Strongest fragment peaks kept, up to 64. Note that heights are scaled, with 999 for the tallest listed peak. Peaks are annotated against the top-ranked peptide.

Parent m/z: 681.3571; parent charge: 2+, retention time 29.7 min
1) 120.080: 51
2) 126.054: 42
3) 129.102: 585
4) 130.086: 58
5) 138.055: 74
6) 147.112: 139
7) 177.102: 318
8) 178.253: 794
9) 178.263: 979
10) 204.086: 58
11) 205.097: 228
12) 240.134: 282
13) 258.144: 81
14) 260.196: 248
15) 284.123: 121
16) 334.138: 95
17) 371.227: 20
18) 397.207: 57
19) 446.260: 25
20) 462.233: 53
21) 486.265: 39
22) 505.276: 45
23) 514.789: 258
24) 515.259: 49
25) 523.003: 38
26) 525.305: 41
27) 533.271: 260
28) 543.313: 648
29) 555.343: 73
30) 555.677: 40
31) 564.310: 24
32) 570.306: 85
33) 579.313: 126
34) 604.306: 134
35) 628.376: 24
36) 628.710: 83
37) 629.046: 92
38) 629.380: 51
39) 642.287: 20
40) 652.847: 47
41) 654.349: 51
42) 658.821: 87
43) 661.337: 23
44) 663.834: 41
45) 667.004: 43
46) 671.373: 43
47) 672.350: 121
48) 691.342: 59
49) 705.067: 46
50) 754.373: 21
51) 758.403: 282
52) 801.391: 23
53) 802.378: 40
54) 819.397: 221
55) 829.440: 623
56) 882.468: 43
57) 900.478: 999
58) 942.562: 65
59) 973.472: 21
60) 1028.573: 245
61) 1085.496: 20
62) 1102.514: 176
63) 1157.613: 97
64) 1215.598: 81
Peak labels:
* 147.112 = y1+ +K
* 260.196 = y2+ +L
* 446.260 = y4+ +GE
* 543.313 = y5+ +P
* 671.373 = y6+ +Q
* 758.403 = y7+ +S
* 829.440 = y8+ +A
* 900.478 = y9+ +A
* 1028.573 = y10+ +K
* 514.789 = y10++
* 1157.613 = y11+ +E
* 579.313 = y11++
* 652.847 = y12++ +F
* 205.097 = b2+ +GF
* 334.138 = b3+ +E
* 462.233 = b4+ +K
* 533.271 = b5+ +A
* 604.306 = b6+ +A
* 691.342 = b7+ +S
* 819.397 = b8+ +Q
* 973.472 = b10+ +PG
* 1102.514 = b11+ +E
* 1215.598 = b12+ +L
* 129.102 = y1-H2O+
* 130.086 = y1-NH3+
* 371.227 = y3-H2O+
* 525.305 = y5-H2O+
* 654.349 = y6-NH3+
* 882.468 = y9-H2O+
* 570.306 = y11-H2O++
* 515.259 = b5-H2O+
* 801.391 = b8-H2O+
* 802.378 = b8-NH3+
* 1085.496 = b11-NH3+
* 177.102 = a2+
* 505.276 = a5+
* 672.350 = prec-H2O++
* 240.134 = int. EK-H2O
* 258.144 = int. EK
* 284.123 = int. PGE
* 397.207 = int. PGEL
* 120.080 = immonium F
Leading candidate: GFEKAASQPGELK
Probability: 99%
Close rivals: -
PTMs: none; Formula: C60H96N16O20; Explained intensity: 72%; Species: Homo sapiens; Observed mass: 1360.700 Da; Order taken from the database: none

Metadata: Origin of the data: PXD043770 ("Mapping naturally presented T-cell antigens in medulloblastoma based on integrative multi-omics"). This sample is of Homo sapiens origin. Experimental condition: material: brain tumor tissue; clinical group: medulloblastoma; extract: HLA class II immunoprecipitation (Tü39 and L243). Was there a digestion step? No, the peptides were measured without protease treatment. Fragment spectra were generated by HCD and measured on Orbitrap Fusion Lumos.